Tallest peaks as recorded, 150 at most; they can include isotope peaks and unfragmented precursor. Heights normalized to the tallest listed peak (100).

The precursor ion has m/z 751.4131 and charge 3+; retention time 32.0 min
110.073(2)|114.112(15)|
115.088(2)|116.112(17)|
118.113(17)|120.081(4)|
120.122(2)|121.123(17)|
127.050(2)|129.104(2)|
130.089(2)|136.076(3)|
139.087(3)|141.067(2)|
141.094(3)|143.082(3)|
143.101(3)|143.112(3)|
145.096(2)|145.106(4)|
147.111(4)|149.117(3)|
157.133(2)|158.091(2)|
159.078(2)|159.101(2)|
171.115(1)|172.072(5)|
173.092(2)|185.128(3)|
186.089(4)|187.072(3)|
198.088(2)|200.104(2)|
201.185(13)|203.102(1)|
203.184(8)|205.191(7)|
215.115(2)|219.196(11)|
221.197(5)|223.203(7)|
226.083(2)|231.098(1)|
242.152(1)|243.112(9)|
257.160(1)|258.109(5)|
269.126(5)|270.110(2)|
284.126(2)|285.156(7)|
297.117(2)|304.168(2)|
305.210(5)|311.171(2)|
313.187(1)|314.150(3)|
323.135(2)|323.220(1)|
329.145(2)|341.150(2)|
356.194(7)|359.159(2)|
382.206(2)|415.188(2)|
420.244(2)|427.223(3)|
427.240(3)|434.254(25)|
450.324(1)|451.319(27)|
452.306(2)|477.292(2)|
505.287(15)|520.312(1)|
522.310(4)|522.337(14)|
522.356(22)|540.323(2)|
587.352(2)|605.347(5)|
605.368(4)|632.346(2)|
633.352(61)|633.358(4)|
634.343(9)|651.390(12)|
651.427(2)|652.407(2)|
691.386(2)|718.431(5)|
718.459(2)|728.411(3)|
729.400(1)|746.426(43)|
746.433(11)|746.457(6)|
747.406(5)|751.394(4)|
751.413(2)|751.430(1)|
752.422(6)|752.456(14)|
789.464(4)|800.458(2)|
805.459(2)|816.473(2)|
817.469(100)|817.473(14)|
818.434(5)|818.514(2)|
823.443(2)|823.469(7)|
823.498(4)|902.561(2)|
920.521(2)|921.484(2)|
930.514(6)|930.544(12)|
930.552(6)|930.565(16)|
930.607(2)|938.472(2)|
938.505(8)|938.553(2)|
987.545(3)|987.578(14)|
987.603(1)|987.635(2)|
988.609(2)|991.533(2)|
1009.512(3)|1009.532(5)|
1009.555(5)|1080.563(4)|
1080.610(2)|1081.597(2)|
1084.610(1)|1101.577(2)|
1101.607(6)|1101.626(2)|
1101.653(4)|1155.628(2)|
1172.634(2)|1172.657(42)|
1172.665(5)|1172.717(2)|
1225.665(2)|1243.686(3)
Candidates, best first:
1. (itraq8)-EAQLALGNAAADATEAK(itraq8) (confident, 99%)
Molecular formula: C82[13C]14H162N26[15N]2O33 | Theoretical neutral mass: 2251.2269 Da | Mass error: -4.2 ppm | Bonds covered: 15 of 16 | From protein: Laminin subunit gamma 1 (LAMC1, A0ABI7WDT1) | Organism: Felis catus | Neutral mass: 2251.217 Da
Explained peaks: y1 451.319, y2 522.356, y3 651.390, y5 823.469, y6 938.505, y7 1009.555, y8 1080.563, b1 434.254, b2 505.287, b3 633.352, b4 746.433, b5 817.473, b6 930.552, b7 987.578, b8 1101.626, b9 1172.657, b10 1243.686, y5-H2O 805.459, y6-NH3 921.484, y7-H2O 991.533, b4-H2O 728.411, b4-NH3 729.400, b5-NH3 800.458, b8-NH3 1084.610, b9-NH3 1155.628, b10-H2O 1225.665, a2 477.292, a3 605.347, a6 902.561, p³⁺ 751.413, int(ALG) 242.152, int(AAD) 258.109, int(LGN) 285.156, int(AQL) 313.187, int(AAAD) 329.145, int(ALGN) 356.194, whole tag 305.210, reporter ion 114.112, reporter ion 116.112, reporter ion 118.113, reporter ion 120.122, reporter ion 121.123

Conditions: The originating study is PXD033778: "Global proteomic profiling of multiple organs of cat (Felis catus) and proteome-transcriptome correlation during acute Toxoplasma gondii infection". The sample material stems from Felis catus. The sample: time: 7 days post-infection. The proteins underwent trypsin digestion. Instrument for these spectra: TripleTOF 5600.